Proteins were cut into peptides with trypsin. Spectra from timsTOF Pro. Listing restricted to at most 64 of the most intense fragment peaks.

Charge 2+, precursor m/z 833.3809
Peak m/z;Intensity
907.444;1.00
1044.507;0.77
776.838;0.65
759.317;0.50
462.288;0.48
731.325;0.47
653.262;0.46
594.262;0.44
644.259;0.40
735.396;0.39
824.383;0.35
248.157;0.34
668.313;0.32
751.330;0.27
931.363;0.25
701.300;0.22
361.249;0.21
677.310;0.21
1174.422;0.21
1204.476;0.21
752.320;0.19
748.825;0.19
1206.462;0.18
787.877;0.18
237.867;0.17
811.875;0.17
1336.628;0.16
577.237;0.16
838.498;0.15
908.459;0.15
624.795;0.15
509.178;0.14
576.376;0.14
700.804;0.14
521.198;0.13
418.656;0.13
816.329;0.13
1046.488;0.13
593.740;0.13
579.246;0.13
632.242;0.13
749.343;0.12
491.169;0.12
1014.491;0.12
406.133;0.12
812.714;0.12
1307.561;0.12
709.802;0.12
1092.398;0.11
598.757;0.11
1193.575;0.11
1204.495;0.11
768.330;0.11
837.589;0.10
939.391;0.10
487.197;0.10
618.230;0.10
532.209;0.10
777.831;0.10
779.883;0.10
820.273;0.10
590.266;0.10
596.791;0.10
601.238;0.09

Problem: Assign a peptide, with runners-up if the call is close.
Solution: IGC(cam)SGFHGDC(cam)LTLTK [near certain]

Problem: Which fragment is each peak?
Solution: y2 +TK = 248.157, y4 +TL = 462.288, y6 +C(cam)L = 735.396, y8 +GD = 907.444, y9 +H = 1044.507, y11^2 +GF = 624.795, y12^2 +S = 668.313, y14^2 +GC(cam) = 776.838, b7 = 759.317, b8 +G = 816.329, b9 +D = 931.363, b11 +C(cam)L = 1204.495, b12^2 +T = 653.262, b13^2 +L = 709.802, y14-17^2 = 768.330, b11-18^2 = 593.740, b12-18^2 = 644.259, b13-18^2 = 700.804, b14-18^2 = 751.330, a7 = 731.325, precursor-18^2 = 824.383, b13-18^2 13C = 701.300

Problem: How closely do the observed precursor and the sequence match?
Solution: By calculation the m/z is 833.3898, which means an error of -10.7 ppm.

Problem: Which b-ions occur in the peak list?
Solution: b7, b8, b9, b11, b12 and b13.

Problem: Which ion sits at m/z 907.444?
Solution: m/z 907.444 is labelled y8, which refers to the last 8 residues (GDCLTLTK), charge 1+.

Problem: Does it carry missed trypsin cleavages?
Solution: No, none.